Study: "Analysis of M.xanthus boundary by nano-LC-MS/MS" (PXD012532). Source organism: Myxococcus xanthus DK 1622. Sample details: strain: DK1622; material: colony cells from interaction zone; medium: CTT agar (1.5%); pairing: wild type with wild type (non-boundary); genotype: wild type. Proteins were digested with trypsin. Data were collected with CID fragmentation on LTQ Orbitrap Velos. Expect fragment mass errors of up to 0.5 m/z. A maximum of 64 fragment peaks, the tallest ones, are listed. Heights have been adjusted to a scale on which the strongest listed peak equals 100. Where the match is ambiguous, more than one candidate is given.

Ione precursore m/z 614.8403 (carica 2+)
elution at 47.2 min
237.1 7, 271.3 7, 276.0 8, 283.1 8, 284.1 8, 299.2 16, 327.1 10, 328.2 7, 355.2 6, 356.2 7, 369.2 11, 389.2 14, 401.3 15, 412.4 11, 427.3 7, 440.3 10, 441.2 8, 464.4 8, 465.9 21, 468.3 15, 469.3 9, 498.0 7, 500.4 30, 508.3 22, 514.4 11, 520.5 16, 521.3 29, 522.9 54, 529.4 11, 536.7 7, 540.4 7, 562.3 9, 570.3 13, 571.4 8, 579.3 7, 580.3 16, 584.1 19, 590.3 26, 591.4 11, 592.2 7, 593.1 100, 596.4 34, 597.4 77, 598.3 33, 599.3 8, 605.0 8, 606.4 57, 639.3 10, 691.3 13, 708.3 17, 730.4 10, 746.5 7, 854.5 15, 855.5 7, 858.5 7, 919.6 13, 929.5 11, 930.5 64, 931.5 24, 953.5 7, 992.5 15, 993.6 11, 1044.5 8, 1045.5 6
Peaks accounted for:
930.5	y10
522.9	y11^2
590.3	y6
931.5	y10 isotope
465.9	y10^2
299.2	b3
389.2	y3
591.4	y6 isotope
639.3	b7
1044.5	y11
746.5	y8
540.4	b6
1045.5	y11 isotope
Proposed peptide: IANPSGVGSGTLR, probability 0.98
Molecular formula: C51H89N17O18
Theoretical neutral mass: 1227.6571 Da
Error: +7.2 ppm
Matched intensity: 25%
Bonds covered: 6 of 12
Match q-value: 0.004
Source protein: P/Homo B domain-containing protein (MXAN_2851, Q1D8G1)
Residues: 441-453
Species: Myxococcus xanthus
Precursor neutral mass: 1227.666 Da
Residues the ladder does not order: I1-A2, P4-S5, G8-G10, T11-R13